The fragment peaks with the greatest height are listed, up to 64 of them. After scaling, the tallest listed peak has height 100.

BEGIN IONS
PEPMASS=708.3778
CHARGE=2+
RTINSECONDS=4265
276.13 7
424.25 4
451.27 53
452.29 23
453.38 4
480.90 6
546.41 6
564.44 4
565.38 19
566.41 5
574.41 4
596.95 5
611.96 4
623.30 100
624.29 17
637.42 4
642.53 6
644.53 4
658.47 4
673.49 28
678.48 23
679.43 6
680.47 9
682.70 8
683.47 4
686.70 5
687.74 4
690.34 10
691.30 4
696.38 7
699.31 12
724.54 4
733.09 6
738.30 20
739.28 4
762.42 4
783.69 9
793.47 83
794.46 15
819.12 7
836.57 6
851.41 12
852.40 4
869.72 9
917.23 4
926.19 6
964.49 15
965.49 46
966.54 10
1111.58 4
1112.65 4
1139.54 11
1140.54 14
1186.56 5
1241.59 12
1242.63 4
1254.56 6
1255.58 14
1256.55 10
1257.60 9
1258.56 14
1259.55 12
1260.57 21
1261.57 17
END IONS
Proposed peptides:
1. [TMTpro]-FILN[Deamidated]GDFER [0.99]
Modified residues: a TMTpro tag on the N-terminus and deamidation on N4 | Precursor mass error: -0.5 ppm | Bond coverage: 7 of 8 | Protein's organism: Homo sapiens | Measured neutral mass: 1414.741 Da | Residues the ladder does not order: G5-D6
Peak assignments: 451.27 y3 +FER; 623.30 y5 +GD; 738.30 y6 +N[Deamidated]; 851.41 y7 +L; 964.49 y8 +I; 452.29 b1 +[TMTpro]-F; 565.38 b2 +I; 678.48 b3 +L; 793.47 b4 +N[Deamidated]; 965.49 b6 +GD; 1112.65 b7 +F; 1241.59 b8 +E; 424.25 a1; 699.31 parent-H2O++; 453.38 b1 13C; 624.29 y5 13C; 679.43 b3 13C; 739.28 y6 13C; 794.46 b4 13C; 852.40 y7 13C; 966.54 b6 13C; 1242.63 b8 13C

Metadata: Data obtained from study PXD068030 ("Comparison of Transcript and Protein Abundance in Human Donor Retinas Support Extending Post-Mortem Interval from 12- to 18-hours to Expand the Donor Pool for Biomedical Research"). The sample was taken from Homo sapiens. Conditions of this sample: material: retina (macular punch inferior to fovea); mixed in multiplex: post-mortem interval 12 h and 18 h, 7 donors; fraction: high pH fraction 22% acetonitrile. The protease here was trypsin. Spectra were acquired by CID fragmentation; the instrument was Orbitrap Eclipse. The fragment scans are low resolution (about ±0.5 m/z).